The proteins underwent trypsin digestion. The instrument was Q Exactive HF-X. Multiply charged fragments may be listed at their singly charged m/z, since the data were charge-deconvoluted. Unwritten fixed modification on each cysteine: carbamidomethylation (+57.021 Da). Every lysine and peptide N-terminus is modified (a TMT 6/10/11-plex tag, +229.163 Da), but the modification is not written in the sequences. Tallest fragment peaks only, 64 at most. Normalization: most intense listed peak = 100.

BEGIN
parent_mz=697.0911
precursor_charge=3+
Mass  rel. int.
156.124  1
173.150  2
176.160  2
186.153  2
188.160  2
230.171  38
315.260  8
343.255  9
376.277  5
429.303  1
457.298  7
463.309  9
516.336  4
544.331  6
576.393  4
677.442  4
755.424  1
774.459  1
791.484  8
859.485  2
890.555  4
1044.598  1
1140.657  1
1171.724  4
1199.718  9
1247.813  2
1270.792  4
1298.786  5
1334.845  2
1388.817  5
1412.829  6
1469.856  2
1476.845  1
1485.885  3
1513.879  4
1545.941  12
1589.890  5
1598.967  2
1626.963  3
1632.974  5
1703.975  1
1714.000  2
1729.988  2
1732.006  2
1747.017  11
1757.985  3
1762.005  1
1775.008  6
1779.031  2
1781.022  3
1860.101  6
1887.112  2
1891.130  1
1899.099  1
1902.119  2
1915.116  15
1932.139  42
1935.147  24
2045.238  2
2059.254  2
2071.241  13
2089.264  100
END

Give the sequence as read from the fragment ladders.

Precursor m/z 697.0911 at 3+ works out to 2088.251 Da neutral mass.

Here is the y series, read from the C-terminus and starting from water plus a proton (19.018):
y1 376.277: +357.259 = K(+229.16)
y2 463.309: +87.032 = S
y3 576.393: +113.084 = L/I
y4 677.442: +101.049 = T
y5 791.484: +114.042 = N
y6 890.555: +99.071 = V
y7 1247.813: +357.258 = K(+229.16)
y8 1334.845: +87.032 = S
y10 1545.941: +211.096 = a gap (could be N + P, in either order)
y11 1632.974: +87.033 = S
y12 1747.017: +114.043 = N
Interval from the last y ion to the full peptide (MH+): 342.24 = L/I with the terminal +229.16

b ions in order from the N-terminus, measured from a proton (1.007):
b1 343.255: +342.248 = L/I with the terminal +229.16
b2 457.298: +114.043 = N
b3 544.331: +87.033 = S
b5 755.424: +211.093 = a gap (could be N + P, in either order)
b7 1199.718: +444.294 = a gap (could be K(+229.16) + S, in either order)
b8 1298.786: +99.068 = V
b9 1412.829: +114.043 = N
b10 1513.879: +101.050 = T
b11 1626.963: +113.084 = L/I
b12 1714.000: +87.037 = S
How far from the last b ion to MH+ minus water? 357.25 = K(+229.16)

So far the sequence reads LNS(211.093 Da)SKVNTLSK, with masses in place of the unread parts. L stands for leucine or isoleucine, which have the same mass.

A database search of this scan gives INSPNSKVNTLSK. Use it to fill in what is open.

PN accounts for the 211.093 gap (calc. 211.096).
The peptide's calculated mass is 2088.251 Da.

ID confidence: 99%
Assigned peaks: 2089.26 is precursor; 230.17 is cleaved tag; 1545.94 is y10; 1747.02 is y12; 343.26 is b1; 1199.72 is b7; 463.31 is y2; 315.26 is a1; 791.48 is y5; 457.30 is b2; 1412.83 is b9; 544.33 is b3; 376.28 is y1; 1632.97 is y11; 1298.79 is b8; 890.56 is y6; 576.39 is y3; 1513.88 is b10; 677.44 is y4; 1171.72 is a7; 516.34 is a3; 1270.79 is a8; 1626.96 is b11; 1485.89 is a10; 1714.00 is b12; 1334.85 is y8; 1729.99 is y12-NH3; 1598.97 is a11; 1247.81 is y7; 774.46 is y5-NH3; 755.42 is b5; 429.30 is a2